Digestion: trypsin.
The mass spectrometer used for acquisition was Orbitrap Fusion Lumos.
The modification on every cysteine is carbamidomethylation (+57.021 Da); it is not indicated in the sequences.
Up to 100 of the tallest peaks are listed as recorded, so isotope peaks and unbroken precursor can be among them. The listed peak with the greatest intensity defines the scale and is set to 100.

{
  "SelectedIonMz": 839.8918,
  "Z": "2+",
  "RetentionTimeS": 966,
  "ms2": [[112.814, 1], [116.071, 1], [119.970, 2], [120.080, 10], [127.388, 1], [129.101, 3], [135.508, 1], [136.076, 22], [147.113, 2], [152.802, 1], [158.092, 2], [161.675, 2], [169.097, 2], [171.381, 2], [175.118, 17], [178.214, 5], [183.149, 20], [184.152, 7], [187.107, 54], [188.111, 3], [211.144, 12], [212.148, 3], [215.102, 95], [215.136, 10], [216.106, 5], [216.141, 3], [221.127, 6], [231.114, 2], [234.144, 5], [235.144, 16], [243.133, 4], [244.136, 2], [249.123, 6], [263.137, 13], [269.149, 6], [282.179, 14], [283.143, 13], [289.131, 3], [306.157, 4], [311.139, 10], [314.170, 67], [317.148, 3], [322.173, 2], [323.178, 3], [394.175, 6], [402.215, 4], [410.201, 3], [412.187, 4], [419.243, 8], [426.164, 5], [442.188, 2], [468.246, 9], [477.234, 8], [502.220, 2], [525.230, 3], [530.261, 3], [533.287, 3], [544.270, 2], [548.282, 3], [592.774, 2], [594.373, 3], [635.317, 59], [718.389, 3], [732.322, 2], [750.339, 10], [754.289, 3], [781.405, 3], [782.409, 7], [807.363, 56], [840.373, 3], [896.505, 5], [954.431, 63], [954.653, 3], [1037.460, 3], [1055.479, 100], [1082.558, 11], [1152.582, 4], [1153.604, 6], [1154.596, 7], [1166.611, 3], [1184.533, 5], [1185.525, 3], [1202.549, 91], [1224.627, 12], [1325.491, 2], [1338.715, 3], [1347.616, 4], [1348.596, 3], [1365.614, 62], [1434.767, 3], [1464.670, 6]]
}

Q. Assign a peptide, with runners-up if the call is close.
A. DVVYFTFGDSELMR
Confidence: 0.99

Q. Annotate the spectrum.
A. 120.080 immonium F | 136.076 immonium Y | 158.092 y1-NH3 | 175.118 y1 | 187.107 a2 | 188.111 a2+i | 215.102 b2 | 215.136 int EL-CO | 216.106 b2+i | 216.141 int EL-CO+i | 221.127 int FT-CO | 231.114 int FT-H2O | 235.144 int VY-CO | 243.133 int EL | 249.123 int FT | 263.137 int VY | 283.143 int YF-CO | 289.131 y2-NH3 | 306.157 y2 | 311.139 int YF | 314.170 b3 | 394.175 int YFT-H2O | 402.215 y3-NH3 | 412.187 int YFT | 419.243 y3 | 477.234 b4 | 548.282 y4 | 592.774 y10-H2O²⁺ | 635.317 y5 | 732.322 y6-H2O | 750.339 y6 | 807.363 y7 | 954.431 y8 | 1037.460 y9-H2O | 1055.479 y9 | 1184.533 y10-H2O | 1202.549 y10 | 1347.616 y11-H2O | 1348.596 y11-NH3 | 1365.614 y11 | 1464.670 y12

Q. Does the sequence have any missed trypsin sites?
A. It has none.

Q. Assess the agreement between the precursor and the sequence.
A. Calculated m/z: 839.8927; error: -1.1 ppm.

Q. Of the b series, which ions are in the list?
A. b2, b3 and b4.